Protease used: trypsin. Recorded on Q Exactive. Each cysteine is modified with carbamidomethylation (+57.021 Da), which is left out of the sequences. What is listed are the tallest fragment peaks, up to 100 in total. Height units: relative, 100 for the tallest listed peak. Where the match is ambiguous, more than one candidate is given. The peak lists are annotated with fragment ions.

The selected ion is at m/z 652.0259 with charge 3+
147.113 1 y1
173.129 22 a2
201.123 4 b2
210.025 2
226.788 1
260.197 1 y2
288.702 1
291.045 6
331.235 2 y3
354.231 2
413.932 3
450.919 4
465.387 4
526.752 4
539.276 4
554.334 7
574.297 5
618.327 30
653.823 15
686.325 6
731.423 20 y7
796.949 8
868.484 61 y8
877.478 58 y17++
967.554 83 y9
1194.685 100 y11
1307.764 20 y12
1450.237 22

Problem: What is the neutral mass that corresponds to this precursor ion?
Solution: The value is 1953.056 Da, the product of (m/z − 1.00728) and 3.

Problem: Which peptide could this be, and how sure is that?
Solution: SLGSSNTINIVHATVEALK
Assignment confidence: 0.99

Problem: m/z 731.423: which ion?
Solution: The m/z 731.423 peak is y7, meaning the last 7 residues (ATVEALK), charge 1+.

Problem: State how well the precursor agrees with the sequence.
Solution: The deviation from the calculated m/z of 652.0250 is +1.4 ppm.

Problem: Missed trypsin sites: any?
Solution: Count: 0.